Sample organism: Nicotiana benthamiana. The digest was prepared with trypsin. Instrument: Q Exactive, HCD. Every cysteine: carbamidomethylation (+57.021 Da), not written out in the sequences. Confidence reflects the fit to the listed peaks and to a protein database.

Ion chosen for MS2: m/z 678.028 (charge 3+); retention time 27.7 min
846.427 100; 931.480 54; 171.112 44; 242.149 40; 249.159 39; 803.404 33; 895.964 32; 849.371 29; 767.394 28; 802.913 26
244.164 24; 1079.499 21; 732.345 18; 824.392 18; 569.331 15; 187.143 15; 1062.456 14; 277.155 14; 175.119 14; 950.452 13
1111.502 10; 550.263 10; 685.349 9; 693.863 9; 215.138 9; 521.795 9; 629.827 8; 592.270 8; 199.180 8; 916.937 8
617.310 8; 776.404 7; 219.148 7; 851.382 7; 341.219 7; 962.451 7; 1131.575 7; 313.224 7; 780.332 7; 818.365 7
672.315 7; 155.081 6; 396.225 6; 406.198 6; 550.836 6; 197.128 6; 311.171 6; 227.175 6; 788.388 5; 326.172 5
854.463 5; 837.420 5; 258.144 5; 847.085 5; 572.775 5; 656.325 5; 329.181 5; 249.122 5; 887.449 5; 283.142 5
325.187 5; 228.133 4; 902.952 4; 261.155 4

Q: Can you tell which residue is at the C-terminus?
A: Arginine [R].

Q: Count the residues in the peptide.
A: Length: 19 residues.

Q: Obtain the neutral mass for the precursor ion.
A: The m/z less the proton mass (1.00728), all multiplied by 3, is 2031.062 Da.

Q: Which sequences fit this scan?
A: AVAVSAFQSETPRPVMVSR
How sure: very high, 99%
Alternatives: none close

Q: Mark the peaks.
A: [(846.43, "y(15)++"), (931.48, "y(17)++"), (171.11, "b(2)"), (242.15, "b(3)"), (895.96, "y(16)++"), (767.39, "y(13)++"), (802.91, "y(14)++"), (175.12, "y(1)"), (685.35, "y(12)-NH3++"), (693.86, "y(12)++"), (521.80, "y(9)++"), (629.83, "y(11)++"), (341.22, "b(4)"), (313.22, "a(4)"), (197.13, "internal PV"), (837.42, "y(15)-H2O++"), (258.14, "internal AVS"), (329.18, "internal AVSA"), (887.45, "y(16)-NH3++")]

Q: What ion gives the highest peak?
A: It is y(15)++ at m/z 846.427: the last 15 residues (SAFQSETPRPVMVSR), charge 2+.

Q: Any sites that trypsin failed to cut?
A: The peptide contains none.

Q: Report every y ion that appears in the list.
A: y1, y9, y11, y12, y13, y14, y15, y16 and y17.

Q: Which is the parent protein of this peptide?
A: Translocase of chloroplast (LOC104228558, A0A1U7WHA4, Nicotiana sylvestris), residues 64 to 82; number of other genes with the same peptide: 3.